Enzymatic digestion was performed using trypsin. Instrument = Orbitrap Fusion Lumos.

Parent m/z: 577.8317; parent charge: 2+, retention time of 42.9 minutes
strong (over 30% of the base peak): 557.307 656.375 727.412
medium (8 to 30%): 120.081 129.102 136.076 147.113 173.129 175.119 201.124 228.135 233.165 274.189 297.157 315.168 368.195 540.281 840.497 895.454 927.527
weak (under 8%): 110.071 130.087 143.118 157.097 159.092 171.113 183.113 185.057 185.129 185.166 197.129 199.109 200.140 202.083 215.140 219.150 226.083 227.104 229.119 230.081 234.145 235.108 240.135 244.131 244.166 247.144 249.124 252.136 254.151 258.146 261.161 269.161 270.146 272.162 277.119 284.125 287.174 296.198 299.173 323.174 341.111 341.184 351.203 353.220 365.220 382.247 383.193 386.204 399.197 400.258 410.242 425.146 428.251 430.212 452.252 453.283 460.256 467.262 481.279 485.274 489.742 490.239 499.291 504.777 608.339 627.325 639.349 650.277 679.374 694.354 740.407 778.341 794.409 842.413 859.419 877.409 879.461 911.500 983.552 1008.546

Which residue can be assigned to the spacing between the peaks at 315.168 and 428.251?
The interval measures 113.083 and matches leucine or isoleucine (L/I), residue mass 113.084.

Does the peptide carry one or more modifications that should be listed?
No reportable modification.

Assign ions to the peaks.
727.412 (y7) | 557.307 (y5) | 656.375 (y6) | 840.497 (y8) | 297.157 (b4-H2O) | 927.527 (y9) | 274.189 (y2) | 315.168 (b4) | 175.119 (y1) | 228.135 (b3) | 540.281 (y5-NH3) | 173.129 (internal LS-CO) | 201.124 (internal LS) | 272.162 (internal SIA) | 183.113 (internal LS-H2O) | 410.242 (b5-H2O) | 143.118 (internal GL-CO) | 284.125 (internal PGE) | 171.113 (internal GL) | 481.279 (b6-H2O) | 400.258 (a5) | 386.204 (y3-NH3) | 258.146 (internal GLS) | 200.140 (a3) | 254.151 (internal VPG) | 240.135 (internal GLS-H2O) | 185.129 (internal IA) | 383.193 (internal VPGE) | 229.119 (internal EV) | 460.256 (y4) | 639.349 (y6-NH3) | 287.174 (a4) | 499.291 (b6) | 428.251 (b5) | 197.129 (internal VP)

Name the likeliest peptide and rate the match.
1. GGLSIAVPGEVR 0.99

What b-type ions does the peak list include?
b3, b4, b5 and b6.

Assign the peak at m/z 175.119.
That's y1 at m/z 175.119, in other words the last residue (R), charge 1+.

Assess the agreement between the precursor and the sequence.
Compared with the calculated m/z (577.8300), the error amounts to +2.9 ppm.